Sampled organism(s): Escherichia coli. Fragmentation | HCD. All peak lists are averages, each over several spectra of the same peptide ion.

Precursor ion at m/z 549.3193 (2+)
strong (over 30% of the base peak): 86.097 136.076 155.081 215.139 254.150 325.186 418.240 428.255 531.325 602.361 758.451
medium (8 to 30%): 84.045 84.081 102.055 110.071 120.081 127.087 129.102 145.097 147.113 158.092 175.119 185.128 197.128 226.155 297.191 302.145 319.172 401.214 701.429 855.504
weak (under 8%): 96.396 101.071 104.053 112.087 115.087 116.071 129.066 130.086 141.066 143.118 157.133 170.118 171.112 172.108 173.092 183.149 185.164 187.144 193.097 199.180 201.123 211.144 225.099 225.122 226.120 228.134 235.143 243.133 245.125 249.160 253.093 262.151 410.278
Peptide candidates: {"ELPGVAIVGSR": "99%"}
PTMs: none
Theoretical neutral mass: 1096.6241 Da
Share of listed intensity explained: 73%
Cleavages seen: 9 of 10
Residues the ladder does not order: E1-L2
Assigned peaks: E-H2O immonium at 84.045 | L/I immonium at 86.097 | a_1 at 102.055 | R-NH3 immonium at 112.087 | internal PG-CO at 127.087 | internal VA-CO at 143.118 | internal PG at 155.081 | internal AI-CO at 157.133 | y_1-NH3 at 158.092 | internal VA at 171.112 | y_1 at 175.119 | internal LP-CO at 183.149 | internal AI at 185.128 | internal LP at 211.144 | a_2 at 215.139 | b_2-H2O at 225.122 | internal GVA at 228.134 | b_2 at 243.133 | y_2-NH3 at 245.125 | internal PGV at 254.150 | y_2 at 262.151 | y_3-NH3 at 302.145 | y_3 at 319.172 | internal PGVA at 325.186 | y_4-NH3 at 401.214 | y_4 at 418.240 | y_9++ at 428.255 | y_5 at 531.325 | y_6 at 602.361 | y_7 at 701.429 | y_8 at 758.451 | y_9 at 855.504